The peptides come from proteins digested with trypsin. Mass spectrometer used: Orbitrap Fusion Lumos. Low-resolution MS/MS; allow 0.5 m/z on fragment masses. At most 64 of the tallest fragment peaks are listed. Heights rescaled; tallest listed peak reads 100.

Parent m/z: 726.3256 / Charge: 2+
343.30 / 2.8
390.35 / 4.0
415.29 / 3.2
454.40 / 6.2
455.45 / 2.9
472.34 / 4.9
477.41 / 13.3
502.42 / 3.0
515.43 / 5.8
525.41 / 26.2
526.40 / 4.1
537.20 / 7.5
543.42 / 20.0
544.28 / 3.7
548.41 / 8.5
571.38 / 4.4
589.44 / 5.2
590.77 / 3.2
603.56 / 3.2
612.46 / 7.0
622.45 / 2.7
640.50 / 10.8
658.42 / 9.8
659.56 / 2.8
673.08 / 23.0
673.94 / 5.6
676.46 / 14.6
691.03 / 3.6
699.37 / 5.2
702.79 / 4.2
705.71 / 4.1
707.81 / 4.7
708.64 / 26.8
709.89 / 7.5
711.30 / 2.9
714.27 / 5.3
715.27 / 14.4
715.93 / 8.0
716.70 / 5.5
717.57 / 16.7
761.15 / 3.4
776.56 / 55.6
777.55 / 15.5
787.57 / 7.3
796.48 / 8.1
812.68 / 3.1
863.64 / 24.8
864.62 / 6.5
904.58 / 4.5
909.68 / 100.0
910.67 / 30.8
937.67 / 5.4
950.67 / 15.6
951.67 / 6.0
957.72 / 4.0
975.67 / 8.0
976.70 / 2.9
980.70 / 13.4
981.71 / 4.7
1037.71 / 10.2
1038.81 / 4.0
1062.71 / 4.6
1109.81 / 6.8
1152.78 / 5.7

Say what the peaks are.
776.56 -> y7; 863.64 -> y8; 717.57 -> precursor-H2O^2+; 950.67 -> y9; 777.55 -> y7 M+1; 676.46 -> b7; 477.41 -> y4; 1037.71 -> y10; 658.42 -> b7-H2O; 548.41 -> y5; 975.67 -> b10; 612.46 -> y12^2+; 864.62 -> y8 M+1; 951.67 -> y9 M+1; 1152.78 -> y11; 589.44 -> b6; 1062.71 -> b11; 904.58 -> b9; 571.38 -> b6-H2O; 1038.81 -> y10 M+1; 390.35 -> y3; 415.29 -> b4; 502.42 -> b5; 976.70 -> b10 M+1; 659.56 -> b7-H2O M+1

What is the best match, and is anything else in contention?
1. LDADSSSPMASSQR 0.99

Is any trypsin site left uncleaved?
None were missed.

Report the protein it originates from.
HP domain-containing protein (SELMODRAFT_235997, D8T3Y5), residues 787 to 800 (other genes whose proteins hold it: 1).

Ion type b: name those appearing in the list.
b4, b5, b6, b7, b9, b10 and b11.